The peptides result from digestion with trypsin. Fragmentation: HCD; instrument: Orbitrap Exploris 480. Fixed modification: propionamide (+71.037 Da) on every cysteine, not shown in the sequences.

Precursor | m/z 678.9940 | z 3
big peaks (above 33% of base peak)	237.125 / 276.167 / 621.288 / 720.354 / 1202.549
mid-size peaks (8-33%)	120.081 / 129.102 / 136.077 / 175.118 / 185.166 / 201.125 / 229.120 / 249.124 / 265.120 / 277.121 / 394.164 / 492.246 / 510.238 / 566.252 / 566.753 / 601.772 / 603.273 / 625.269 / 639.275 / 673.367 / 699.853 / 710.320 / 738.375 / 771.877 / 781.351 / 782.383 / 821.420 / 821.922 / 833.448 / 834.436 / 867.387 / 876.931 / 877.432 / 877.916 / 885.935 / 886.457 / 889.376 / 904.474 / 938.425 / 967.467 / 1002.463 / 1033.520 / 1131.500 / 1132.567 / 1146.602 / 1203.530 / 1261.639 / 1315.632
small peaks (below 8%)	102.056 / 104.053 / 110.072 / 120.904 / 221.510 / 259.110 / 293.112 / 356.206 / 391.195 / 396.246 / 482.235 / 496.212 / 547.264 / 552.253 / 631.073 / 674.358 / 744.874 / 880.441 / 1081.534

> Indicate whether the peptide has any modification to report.
Modifications to report: none.

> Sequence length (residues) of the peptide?
Its length is 18 residues.

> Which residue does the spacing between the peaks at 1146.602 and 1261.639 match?
They sit 115.037 apart, and that matches aspartate (D) (residue mass 115.027).

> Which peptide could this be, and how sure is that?
* TYEVSGHDLEALVETDTR: 0.99

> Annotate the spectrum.
237.125 a2
621.288 y5
720.354 y6
276.167 y2
1202.549 b11
265.120 b2
492.246 y4
904.474 y8
833.448 y7
136.077 imm. Y
885.935 y16^2
877.432 y16-NH3^2
1033.520 y9
876.931 y16-H2O^2
394.164 b3
201.125 EV-CO internal
1131.500 b10
967.467 y17^2
1315.632 b12
229.120 EV internal
1146.602 y10
771.877 y14^2
886.457 y8-H2O
1261.639 y11
1002.463 b9
175.118 y1
601.772 b11^2
566.753 b10^2 M+1
821.922 y15^2 M+1
603.273 y5-H2O
821.420 y15^2
889.376 b8
566.252 b10^2
699.853 y12^2
110.072 imm. H
391.195 y3
102.056 imm. E
293.112 YE internal

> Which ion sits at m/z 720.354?
Peak m/z 720.354 -> y6: the last 6 residues (VETDTR), charge 1+.

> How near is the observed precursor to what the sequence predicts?
Calculated m/z: 678.9920; error: +2.9 ppm.

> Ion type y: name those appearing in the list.
y1, y2, y3, y4, y5, y6, y7, y8, y9, y10, y11, y12, y14, y15, y16 and y17.

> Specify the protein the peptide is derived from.
DNA-binding transcriptional regulator, GntR family (SAMN02745219_00758, A0A1M6CUF7, Desulfofundulus thermosubterraneus), residues 124 to 141.